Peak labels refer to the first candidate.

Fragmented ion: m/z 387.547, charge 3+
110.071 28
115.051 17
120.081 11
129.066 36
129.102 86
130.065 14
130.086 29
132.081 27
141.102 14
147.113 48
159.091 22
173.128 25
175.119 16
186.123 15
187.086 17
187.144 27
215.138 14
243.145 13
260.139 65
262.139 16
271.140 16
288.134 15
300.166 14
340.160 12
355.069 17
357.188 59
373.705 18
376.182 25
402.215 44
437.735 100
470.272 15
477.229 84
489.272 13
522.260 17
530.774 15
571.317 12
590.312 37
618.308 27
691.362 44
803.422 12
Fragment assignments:
m/z 147.113: y1 +K
m/z 262.139: y2 +D
m/z 376.182: y3 +N
m/z 477.229: y4 +T
m/z 590.312: y5 +I
m/z 691.362: y6 +T
m/z 357.188: b2 +NK(+114.04)
m/z 470.272: b3 +I
m/z 571.317: b4 +T
m/z 129.102: y1-H2O
m/z 130.086: y1-NH3
m/z 340.160: b2-NH3
Rank 1: NK(+114.04)ITITNDK - very high, 99%
Elemental formula: C48H85N15O18
Calculated mass: 1159.6197 Da
Intensity explained: 41%
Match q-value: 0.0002
Residues whose order the peaks leave open: N1-K2

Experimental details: The sample comes from Arabidopsis thaliana. Recorded for this sample: material: seedling; treatment: dexamethasone (DEX); dose: 10 uM; time: 6 h; medium: Murashige and Skoog medium; extract: ubiquitin remnant (K-ε-GG) peptide immunoprecipitation. Digestion enzyme: trypsin. Recorded with HCD fragmentation (instrument: Q Exactive Plus).